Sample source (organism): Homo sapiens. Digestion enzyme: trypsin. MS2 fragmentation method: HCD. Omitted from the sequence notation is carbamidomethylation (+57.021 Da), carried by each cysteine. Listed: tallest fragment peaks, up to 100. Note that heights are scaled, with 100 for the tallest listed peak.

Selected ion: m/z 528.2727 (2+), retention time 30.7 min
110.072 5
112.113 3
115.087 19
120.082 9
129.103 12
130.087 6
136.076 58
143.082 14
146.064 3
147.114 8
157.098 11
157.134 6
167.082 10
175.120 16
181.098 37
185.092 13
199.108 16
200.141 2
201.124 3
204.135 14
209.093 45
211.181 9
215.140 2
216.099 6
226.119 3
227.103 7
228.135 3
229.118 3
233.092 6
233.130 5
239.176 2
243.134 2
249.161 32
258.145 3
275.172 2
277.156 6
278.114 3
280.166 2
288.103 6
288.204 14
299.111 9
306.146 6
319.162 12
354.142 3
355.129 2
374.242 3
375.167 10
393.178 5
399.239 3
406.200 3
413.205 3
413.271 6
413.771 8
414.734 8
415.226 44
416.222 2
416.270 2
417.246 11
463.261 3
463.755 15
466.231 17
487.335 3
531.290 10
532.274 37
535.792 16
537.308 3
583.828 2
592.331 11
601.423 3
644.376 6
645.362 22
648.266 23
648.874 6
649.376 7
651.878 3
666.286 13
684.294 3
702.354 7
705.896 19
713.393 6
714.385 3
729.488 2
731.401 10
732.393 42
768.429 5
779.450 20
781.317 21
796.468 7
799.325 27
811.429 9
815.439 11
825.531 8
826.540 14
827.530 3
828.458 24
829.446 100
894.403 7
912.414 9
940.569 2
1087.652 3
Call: EPPSLDQ[+0.9840]LR
P(correct): 99%
Alternative assignments: -
Formula: C45H74N12O17
Theoretical neutral mass: 1054.5295 Da
Error: +1.3 ppm
Backbone bonds with an ion: 8 of 8
Source protein: Leukocyte receptor cluster member 1 (LENG1, Q96BZ8)
Protein's organism: Homo sapiens
Precursor neutral mass: 1054.531 Da
Residues the ladder does not order: none
Explained peaks: [(829.446, "y_7"), (209.093, "b_2-H2O"), (415.226, "y_7^2"), (732.393, "y_6"), (532.274, "y_4"), (645.362, "y_5"), (175.120, "y_1"), (199.108, "a_2"), (463.755, "y_8^2"), (288.204, "y_2"), (417.246, "y_3"), (811.429, "y_7-H2O"), (227.103, "b_2"), (306.146, "b_3-H2O"), (393.178, "b_4-H2O"), (714.385, "y_6-H2O"), (413.205, "int(PSLD)"), (399.239, "y_3-H2O")]